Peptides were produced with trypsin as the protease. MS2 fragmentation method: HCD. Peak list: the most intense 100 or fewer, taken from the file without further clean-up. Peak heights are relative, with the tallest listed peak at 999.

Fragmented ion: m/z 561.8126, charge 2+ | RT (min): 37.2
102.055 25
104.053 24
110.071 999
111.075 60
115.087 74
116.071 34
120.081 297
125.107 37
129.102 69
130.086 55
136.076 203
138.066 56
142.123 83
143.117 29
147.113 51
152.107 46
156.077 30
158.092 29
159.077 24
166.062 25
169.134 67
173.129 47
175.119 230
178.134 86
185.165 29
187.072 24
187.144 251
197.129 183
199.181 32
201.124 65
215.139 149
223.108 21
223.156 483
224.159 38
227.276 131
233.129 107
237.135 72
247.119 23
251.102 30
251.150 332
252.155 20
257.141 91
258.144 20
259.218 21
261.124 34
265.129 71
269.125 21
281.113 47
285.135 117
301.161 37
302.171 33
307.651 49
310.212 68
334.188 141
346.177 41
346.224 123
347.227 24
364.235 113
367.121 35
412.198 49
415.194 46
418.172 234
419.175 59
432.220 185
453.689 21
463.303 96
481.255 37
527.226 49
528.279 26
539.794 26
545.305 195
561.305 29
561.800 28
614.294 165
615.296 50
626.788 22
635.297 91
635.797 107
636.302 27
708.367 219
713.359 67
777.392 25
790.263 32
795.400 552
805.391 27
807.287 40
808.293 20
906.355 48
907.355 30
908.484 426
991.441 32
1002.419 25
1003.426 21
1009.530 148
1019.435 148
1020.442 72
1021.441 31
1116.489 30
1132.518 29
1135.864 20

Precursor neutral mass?
It comes to 1121.611 Da, via (m/z − 1.00728) × 2.

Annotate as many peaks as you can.
175.119 = y1; 432.220 = y4; 545.305 = y5; 708.367 = y6; 795.400 = y7; 908.484 = y8; 1009.530 = y9; 215.139 = b2; 158.092 = y1-NH3; 415.194 = y4-NH3; 528.279 = y5-NH3; 346.177 = y6-NH3++; 777.392 = y7-H2O; 197.129 = b2-H2O; 310.212 = b3-H2O; 187.144 = a2; 302.171 = int. TLS; 102.055 = imm(E); 136.076 = imm(Y)

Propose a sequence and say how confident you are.
- LTLSYLGAER (high, 99%)

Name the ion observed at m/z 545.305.
That's y5 at m/z 545.305, in other words the last 5 residues (LGAER), charge 1+.